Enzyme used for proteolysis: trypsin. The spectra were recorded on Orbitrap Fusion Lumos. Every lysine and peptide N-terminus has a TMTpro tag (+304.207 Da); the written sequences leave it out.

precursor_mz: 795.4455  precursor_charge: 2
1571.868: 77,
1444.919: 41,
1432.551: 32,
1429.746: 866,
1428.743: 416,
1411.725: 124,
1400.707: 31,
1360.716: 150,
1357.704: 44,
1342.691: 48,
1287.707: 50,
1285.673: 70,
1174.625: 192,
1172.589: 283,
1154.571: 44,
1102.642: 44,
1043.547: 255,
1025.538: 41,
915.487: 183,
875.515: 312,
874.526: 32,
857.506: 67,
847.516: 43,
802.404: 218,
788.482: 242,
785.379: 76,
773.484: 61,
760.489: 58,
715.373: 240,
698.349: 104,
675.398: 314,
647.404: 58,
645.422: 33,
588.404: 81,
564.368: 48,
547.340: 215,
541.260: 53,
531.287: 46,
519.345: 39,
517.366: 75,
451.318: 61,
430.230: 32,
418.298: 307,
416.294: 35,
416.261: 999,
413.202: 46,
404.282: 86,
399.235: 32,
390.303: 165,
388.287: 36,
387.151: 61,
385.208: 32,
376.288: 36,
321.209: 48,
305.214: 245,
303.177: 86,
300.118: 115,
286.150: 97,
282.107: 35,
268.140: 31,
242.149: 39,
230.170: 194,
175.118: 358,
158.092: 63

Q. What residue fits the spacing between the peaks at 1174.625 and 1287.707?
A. Gap of 113.082 observed, consistent with residue mass 113.084 for leucine or isoleucine (L/I).

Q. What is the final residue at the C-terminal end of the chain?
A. Arginine, R.

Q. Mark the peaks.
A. y1 +R (175.118) | y2 +Q (303.177) | y3 +L (416.261) | y4 +D (531.287) | y6 +PS (715.373) | y7 +S (802.404) | y8 +L (915.487) | y9 +Q (1043.547) | y10 +E (1172.589) | b1 +L (418.298) | b2 +E (547.340) | b3 +Q (675.398) | b4 +L (788.482) | b5 +S (875.515) | b8 +PSD (1174.625) | b9 +L (1287.707) | y1-NH3 (158.092) | y2-NH3 (286.150) | y3-NH3 (399.235) | y6-NH3 (698.349) | y7-NH3 (785.379) | y9-H2O (1025.538) | y10-H2O (1154.571) | b5-H2O (857.506) | a1 (390.303) | a2 (519.345) | a3 (647.404) | a4 (760.489) | a5 (847.516) | internal QL (242.149) | internal PSD-H2O (282.107) | internal PSD (300.118) | internal LSPS (385.208) | internal SPSD (387.151) | internal PSDL (413.202) | internal PSDLQ (541.260) | cleaved tag (305.214)

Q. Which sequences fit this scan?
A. LEQLSPSDLQR
Estimated probability: 0.99
Could also be: n/a

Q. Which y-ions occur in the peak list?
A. y1, y2, y3, y4, y6, y7, y8, y9 and y10.

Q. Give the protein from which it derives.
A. Protein adenylyltransferase SelO, mitochondrial (Selenoo, Q9DBC0), residues 540 to 550.

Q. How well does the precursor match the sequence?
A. Error +1.2 ppm vs. calculated m/z 795.4445.